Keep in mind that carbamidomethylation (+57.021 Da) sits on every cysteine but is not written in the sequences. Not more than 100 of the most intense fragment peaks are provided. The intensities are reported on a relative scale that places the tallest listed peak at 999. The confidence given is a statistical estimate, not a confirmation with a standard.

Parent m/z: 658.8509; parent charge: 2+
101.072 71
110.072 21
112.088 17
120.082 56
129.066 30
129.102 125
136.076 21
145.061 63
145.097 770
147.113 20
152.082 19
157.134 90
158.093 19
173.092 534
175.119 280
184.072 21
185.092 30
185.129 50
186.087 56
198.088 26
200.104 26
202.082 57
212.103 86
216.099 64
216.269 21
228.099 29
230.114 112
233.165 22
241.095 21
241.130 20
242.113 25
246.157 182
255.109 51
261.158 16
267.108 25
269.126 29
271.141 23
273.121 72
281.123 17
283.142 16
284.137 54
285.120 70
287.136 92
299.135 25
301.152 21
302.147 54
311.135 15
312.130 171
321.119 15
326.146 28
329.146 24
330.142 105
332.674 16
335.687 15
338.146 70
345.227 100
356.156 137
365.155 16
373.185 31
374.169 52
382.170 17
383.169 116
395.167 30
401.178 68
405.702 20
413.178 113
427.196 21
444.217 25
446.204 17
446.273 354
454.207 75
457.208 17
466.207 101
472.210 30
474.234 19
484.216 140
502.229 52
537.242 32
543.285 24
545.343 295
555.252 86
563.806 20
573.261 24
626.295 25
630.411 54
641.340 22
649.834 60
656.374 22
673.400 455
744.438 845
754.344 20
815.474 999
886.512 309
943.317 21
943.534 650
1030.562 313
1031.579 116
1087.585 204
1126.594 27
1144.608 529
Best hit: TAGGSGAAAQVTVAR (very strong)
Modifications: none | Calculated monoisotopic mass: 1315.6844 Da | Error: +2.1 ppm | Intensity explained: 79% | Backbone bonds with an ion: 13 of 14 | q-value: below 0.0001 | Organism: Frankia alni | Neutral mass: 1315.687 Da
Fragment annotation: 175.119 [y1], 246.157 [y2], 345.227 [y3], 446.273 [y4], 545.343 [y5], 673.400 [y6], 744.438 [y7], 815.474 [y8], 886.512 [y9], 943.534 [y10], 1030.562 [y11], 1087.585 [y12], 1144.608 [y13], 173.092 [b2], 230.114 [b3], 287.136 [b4], 374.169 [b5], 502.229 [b7], 573.261 [b8], 158.093 [y1-NH3], 656.374 [y6-NH3], 1126.594 [y13-H2O], 563.806 [y13-H2O²⁺], 212.103 [b3-H2O], 269.126 [b4-H2O], 356.156 [b5-H2O], 413.178 [b6-H2O], 484.216 [b7-H2O], 555.252 [b8-H2O], 626.295 [b9-H2O], 754.344 [b10-H2O], 145.097 [a2], 474.234 [a7], 129.066 [int(AG)], 145.061 [int(GS)], 184.072 [int(GGS-H2O)], 186.087 [int(AGG)], 198.088 [int(SGA-H2O)], 200.104 [int(AQ)], 202.082 [int(GGS)], 216.099 [int(SGA)], 271.141 [int(AAQ)], 273.121 [int(AGGS)], 101.072 [imm(Q)], 112.088 [imm(R-NH3)]

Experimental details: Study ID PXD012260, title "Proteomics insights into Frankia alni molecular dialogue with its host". The sample was taken from Frankia alni ACN14a. Sample details: strain: ACN14a. The protein sample was treated with trypsin for digestion. The data come from Q Exactive.